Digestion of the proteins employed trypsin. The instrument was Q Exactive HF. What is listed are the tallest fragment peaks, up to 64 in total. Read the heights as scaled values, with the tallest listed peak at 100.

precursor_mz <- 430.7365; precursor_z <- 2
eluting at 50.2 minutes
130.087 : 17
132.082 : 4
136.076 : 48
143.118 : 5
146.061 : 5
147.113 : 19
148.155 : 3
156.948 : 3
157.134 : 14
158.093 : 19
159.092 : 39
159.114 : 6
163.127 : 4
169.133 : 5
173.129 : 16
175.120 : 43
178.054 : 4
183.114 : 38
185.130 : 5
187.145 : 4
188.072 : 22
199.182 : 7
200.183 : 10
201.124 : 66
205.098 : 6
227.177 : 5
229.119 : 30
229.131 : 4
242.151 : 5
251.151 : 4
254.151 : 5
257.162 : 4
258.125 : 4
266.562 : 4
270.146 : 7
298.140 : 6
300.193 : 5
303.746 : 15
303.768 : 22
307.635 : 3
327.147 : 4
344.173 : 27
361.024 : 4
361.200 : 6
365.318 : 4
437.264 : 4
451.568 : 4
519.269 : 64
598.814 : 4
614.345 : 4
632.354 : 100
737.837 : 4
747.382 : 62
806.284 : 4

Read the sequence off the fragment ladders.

Neutral mass 859.458 Da (precursor m/z 430.7365, 2+).

y ions read from the C-terminal end; the starting point is water plus a proton (19.018):
y1 175.120: +156.102 = R
y2 361.200: +186.080 = W
y4 519.269: +158.069 = perhaps A + S, or G + T (order unknown)
y5 632.354: +113.085 = L/I
y6 747.382: +115.028 = D
What is left from the last y ion to MH+: 113.08 = L/I

From these steps alone: LDL{158.069}WR. L stands for leucine or isoleucine, which have the same mass.

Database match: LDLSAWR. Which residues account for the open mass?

SA weighs 158.069, for the gap of 158.069.
Whole peptide: calculated 859.455 Da, measured 859.458.

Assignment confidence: almost certain, 98%
Marked peaks: 158.093 (y1-NH3), 159.092 (immonium W), 175.120 (y1), 201.124 (a2), 229.119 (b2), 258.125 (AW internal), 344.173 (y2-NH3), 361.200 (y2), 519.269 (y4), 614.345 (y5-H2O), 632.354 (y5), 747.382 (y6)